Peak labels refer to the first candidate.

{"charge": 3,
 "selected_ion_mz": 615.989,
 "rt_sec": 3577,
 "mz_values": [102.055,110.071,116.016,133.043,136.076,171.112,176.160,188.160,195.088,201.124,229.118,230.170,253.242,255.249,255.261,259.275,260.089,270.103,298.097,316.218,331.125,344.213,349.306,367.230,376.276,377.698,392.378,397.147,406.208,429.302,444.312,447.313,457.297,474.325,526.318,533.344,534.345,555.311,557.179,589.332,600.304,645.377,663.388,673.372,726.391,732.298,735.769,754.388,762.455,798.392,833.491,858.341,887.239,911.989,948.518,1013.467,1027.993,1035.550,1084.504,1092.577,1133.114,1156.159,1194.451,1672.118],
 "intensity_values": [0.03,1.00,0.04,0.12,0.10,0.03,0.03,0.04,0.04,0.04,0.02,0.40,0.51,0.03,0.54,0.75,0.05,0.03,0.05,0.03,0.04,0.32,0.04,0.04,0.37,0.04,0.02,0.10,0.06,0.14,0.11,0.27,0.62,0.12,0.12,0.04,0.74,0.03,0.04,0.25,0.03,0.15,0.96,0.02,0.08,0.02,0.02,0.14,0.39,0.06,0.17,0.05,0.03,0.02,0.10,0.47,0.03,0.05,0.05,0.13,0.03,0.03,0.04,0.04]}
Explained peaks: y1 +K(tmt) (376.276), y2 +A (447.313), y3 +S (534.345), y4 +E (663.388), y5 +V (762.455), y6 +A (833.491), y7 +D (948.518), y8 +S (1035.550), y9 +G (1092.577), b1 +(tmt)-N (344.213), b2 +I (457.297), b4 +C(cam)H (754.388), b4++ (377.698), b5++ +G (406.208), b7 +SD (1013.467), b8 +A (1084.504), y4-H2O (645.377), b3-NH3 (600.304), a1 (316.218), a2 (429.302), a3 (589.332), a4 (726.391), AV internal (171.112), HG internal (195.088), VE-CO internal (201.124), VE internal (229.118), GSD internal (260.089), C(cam)H-CO internal (270.103), C(cam)H internal (298.097), GSDA internal (331.125), HGSD internal (397.147), Imm-E (102.055), Imm-H (110.071), Imm-C(cam) (133.043), cleaved tag (230.170)
Call: (tmt)-NIC(cam)HGSDAVESAK(tmt)
Certainty: high, 99%
Mods: a TMT 6/10/11-plex tag on the N-terminus, carbamidomethylation on C3 and a TMT 6/10/11-plex tag on K13 | Formula: C71[13C]8H130N20[15N]2O26S | Matched intensity: 71% | Cleavages seen: 11 of 12 | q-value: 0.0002 | Organism: Mytilus galloprovincialis | Order not shown by the fragments: C3-H4

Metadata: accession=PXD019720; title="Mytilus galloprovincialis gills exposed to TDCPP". The material is from Mytilus galloprovincialis. Sample details: run type: fraction series; material: gills; mixed conditions: control, solvent control (acetone) and TDCPP 10 µg/L at 7 and 28 days; extract: high pH reversed-phase peptide fraction; fraction: fraction 7. Protease for the digest: trypsin. Run on LTQ Orbitrap Elite.